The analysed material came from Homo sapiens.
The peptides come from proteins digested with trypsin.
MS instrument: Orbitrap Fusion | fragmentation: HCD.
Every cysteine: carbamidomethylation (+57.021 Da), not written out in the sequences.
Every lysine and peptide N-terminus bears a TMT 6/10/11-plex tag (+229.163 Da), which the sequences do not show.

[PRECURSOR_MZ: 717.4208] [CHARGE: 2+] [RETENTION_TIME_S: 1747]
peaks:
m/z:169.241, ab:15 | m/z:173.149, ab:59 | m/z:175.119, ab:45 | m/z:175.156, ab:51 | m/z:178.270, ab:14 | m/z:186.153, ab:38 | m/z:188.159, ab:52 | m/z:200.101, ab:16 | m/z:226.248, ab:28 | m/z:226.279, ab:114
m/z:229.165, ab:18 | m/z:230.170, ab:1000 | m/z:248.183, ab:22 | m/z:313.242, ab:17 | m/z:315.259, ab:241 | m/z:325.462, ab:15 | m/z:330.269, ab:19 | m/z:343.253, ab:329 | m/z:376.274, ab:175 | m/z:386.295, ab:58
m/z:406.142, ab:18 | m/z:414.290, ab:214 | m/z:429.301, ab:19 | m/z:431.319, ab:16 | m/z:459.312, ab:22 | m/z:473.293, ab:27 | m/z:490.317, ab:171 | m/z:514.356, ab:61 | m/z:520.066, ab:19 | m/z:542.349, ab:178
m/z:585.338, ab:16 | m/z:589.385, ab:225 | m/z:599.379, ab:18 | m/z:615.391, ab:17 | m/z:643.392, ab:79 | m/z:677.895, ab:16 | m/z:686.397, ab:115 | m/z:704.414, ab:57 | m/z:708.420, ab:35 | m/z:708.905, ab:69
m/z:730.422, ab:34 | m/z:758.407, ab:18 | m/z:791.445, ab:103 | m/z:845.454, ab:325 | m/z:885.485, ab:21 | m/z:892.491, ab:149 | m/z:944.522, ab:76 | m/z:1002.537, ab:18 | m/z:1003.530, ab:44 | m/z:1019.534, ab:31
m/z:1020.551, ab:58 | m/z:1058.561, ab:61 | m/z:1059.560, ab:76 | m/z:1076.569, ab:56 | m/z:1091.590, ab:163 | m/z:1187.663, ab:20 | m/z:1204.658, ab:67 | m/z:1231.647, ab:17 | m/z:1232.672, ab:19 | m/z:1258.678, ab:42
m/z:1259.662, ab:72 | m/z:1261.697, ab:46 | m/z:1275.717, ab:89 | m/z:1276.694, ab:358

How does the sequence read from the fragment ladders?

With m/z 717.4208 and charge 2+, the precursor has a neutral mass of 1432.827 Da.

y fragments, read from the C-terminus, starting with one water and one proton (19.018):
y1 376.274: +357.256 = K(+229.16)
y2 490.317: +114.043 = N
y3 589.385: +99.068 = V
y4 704.414: +115.029 = D
y5 791.445: +87.031 = S
y6 892.491: +101.046 = T
y7 1020.551: +128.060 = Q
y8 1091.590: +71.039 = A
How far from the last y ion to MH+? 342.24 = L/I with the terminal +229.16

b series, reading in from the N-terminus, initial value a proton (1.007):
b1 343.253: +342.246 = L/I with the terminal +229.16
b2 414.290: +71.037 = A
b3 542.349: +128.059 = Q
b4 643.392: +101.043 = T
b5 730.422: +87.030 = S
b6 845.454: +115.032 = D
b7 944.522: +99.068 = V
b8 1058.561: +114.039 = N
From: last b ion; to: whole peptide (MH+ - H2O); difference: 357.26 = K(+229.16)

The match is LAQTSDVNK (calculated mass 1432.829 Da). The steps do not tell L from I, so the letters chosen there are not shown by the ladders.

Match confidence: 99%
Peaks accounted for: 376.274 is y1, 490.317 is y2, 589.385 is y3, 704.414 is y4, 791.445 is y5, 892.491 is y6, 1020.551 is y7, 1091.590 is y8, 343.253 is b1, 414.290 is b2, 542.349 is b3, 643.392 is b4, 730.422 is b5, 845.454 is b6, 944.522 is b7, 1058.561 is b8, 473.293 is y2-NH3, 686.397 is y4-H2O, 1002.537 is y7-H2O, 1003.530 is y7-NH3, 315.259 is a1, 386.295 is a2, 514.356 is a3, 708.420 is precursor-H2O++, 708.905 is precursor-NH3++, 200.101 is internal AQ, 230.170 is cleaved tag, 1059.560 is b8 13C